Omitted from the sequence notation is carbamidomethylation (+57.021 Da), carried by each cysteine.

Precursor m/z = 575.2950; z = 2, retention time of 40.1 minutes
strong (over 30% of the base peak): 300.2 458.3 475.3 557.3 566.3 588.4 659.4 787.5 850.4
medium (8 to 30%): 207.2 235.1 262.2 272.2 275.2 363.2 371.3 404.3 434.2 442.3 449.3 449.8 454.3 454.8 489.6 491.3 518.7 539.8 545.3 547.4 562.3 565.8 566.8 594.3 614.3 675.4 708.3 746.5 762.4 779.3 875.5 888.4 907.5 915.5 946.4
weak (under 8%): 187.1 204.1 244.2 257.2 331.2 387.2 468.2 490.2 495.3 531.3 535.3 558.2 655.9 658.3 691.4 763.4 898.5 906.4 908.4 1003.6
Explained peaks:
y(2) +GK 204.1
y(3) +A 275.2
y(4) +E 404.3
y(5) +A 475.3
y(6) +L 588.4
y(7) +A 659.4
y(8) +Q 787.5
y(9) +Q 915.5
y(9)^2 458.3
y(10)^2 +Y 539.8
b(2) +AY 235.1
b(3) +Q 363.2
b(4) +Q 491.3
b(5) +A 562.3
b(6) +L 675.4
b(7) +A 746.5
b(8) +E 875.5
b(9) +A 946.4
b(10) +G 1003.6
y(2)-17 187.1
y(3)-18 257.2
y(4)-17 387.2
y(9)-17 898.5
b(5)-17 545.3
b(6)-17 658.3
a(2) 207.2
prec-18^2 566.3
Candidate sequences:
#1 AYQQALAEAGK, probability 99%
Mods: none | Calculated mass: 1148.5826 Da | Error: -6.2 ppm | Explained intensity: 50% | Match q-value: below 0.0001 | Measured neutral mass: 1148.575 Da | Order not fixed by the main ion series: none

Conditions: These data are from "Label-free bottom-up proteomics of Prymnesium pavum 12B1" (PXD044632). Species sampled: Prymnesium parvum. Sample conditions: strain: 12B1; material: lyophilized cell pellet; extract: tryptic peptides (urea/SDS lysate). The protease used was trypsin. Acquisition details: instrument Orbitrap Fusion, fragmentation CID. Fragment tolerance: 0.5 m/z.